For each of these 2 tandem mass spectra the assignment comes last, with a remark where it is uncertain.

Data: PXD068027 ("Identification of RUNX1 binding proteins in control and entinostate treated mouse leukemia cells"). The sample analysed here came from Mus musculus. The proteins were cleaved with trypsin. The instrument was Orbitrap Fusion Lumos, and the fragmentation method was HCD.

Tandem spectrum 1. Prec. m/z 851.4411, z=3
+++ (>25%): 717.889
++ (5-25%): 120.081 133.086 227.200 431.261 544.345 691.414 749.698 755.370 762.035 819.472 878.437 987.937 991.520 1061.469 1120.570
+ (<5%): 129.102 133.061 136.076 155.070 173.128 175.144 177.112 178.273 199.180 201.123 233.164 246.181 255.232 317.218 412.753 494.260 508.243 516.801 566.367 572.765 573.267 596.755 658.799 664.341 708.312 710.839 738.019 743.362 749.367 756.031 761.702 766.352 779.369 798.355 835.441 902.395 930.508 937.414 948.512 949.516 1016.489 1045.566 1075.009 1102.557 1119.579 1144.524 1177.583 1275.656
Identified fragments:
mz,ion
664.341,b6
779.369,b7
878.437,b8
991.520,b9
1120.570,b10
1177.583,b11
710.839,b13(2+)
129.102,y1-18
1102.557,b10-18
766.352,b14-17(2+)
120.081,immonium F
Best candidate: LGEHNIN[+0.9840]VLEGNEQFIDAANIIK (80%)

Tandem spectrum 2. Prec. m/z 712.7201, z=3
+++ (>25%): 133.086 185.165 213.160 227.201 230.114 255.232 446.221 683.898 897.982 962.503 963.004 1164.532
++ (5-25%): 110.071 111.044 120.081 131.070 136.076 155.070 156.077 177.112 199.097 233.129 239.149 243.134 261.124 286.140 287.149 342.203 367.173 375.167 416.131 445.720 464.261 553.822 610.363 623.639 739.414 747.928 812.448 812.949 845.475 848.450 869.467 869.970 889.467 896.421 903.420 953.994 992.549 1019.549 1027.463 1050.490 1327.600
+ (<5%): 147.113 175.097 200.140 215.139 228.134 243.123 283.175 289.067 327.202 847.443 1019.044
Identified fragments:
mz,ion
147.113,y1
553.822,y10(2+)
610.363,y11(2+)
683.898,y12(2+)
747.928,y13(2+)
812.448,y14(2+)
869.467,y15(2+)
897.982,y16(2+)
962.503,y17(2+)
1019.044,y18(2+)
213.160,b2
342.203,b3
739.414,y13-17(2+)
889.467,y16-17(2+)
953.994,y17-17(2+)
185.165,a2
110.071,immonium H
120.081,immonium F
812.949,y14(2+) iso1
869.970,y15(2+) iso1
963.004,y17(2+) iso1
1019.549,y18(2+) iso1
Best candidate: VLEGNEQFIDAANIIKHPK (99%)
Termini: one end was not made by the enzyme; Order taken from the database: D10-P18